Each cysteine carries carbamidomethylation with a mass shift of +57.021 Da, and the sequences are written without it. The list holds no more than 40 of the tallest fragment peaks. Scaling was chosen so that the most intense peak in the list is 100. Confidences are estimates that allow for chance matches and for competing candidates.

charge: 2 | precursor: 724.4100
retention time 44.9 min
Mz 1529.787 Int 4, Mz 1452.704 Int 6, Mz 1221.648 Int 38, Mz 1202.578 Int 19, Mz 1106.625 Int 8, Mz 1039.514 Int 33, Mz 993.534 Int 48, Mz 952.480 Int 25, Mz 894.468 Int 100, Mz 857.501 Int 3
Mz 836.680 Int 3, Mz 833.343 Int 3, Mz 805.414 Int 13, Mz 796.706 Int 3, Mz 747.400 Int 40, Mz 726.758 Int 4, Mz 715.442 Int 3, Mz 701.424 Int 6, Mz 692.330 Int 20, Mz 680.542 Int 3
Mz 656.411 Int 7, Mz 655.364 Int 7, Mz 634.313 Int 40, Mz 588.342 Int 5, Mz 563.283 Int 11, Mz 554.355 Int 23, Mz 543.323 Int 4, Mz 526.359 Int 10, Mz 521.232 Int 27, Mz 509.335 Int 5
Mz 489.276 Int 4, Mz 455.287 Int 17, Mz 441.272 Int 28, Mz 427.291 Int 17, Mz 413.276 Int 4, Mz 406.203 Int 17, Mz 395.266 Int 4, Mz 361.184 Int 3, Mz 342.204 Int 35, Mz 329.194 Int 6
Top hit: LLDLVFLLDGSSR, high
Modified residues: none
Molecular formula: C66H110N16O20
Calculated mass: 1446.8082 Da
Matched intensity: 69%
Backbone bonds with an ion: 8 of 12
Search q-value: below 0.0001
Species: Homo sapiens
Explained peaks:
- y8, 894.47
- y9, 993.53
- y7, 747.40
- y6, 634.31
- y11, 1221.65
- b3, 342.20
- LDLV internal, 441.27
- y5, 521.23
- b5, 554.36
- b4, 455.29
- a4, 427.29
- y4, 406.20
- a5, 526.36
- y10, 1106.63
- b6, 701.42
Probably co-isolated: DMYSFLEDMGLK [z=2] - y5 563.28, y6 692.33, y7 805.41, y8 952.48, y9 1039.51, y10 1202.58

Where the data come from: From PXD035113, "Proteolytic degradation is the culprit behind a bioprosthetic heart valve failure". The sample is from Homo sapiens. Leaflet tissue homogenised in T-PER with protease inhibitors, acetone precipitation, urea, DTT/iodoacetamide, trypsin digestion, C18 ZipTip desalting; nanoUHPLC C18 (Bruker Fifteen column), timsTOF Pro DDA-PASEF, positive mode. The proteins had been digested by trypsin.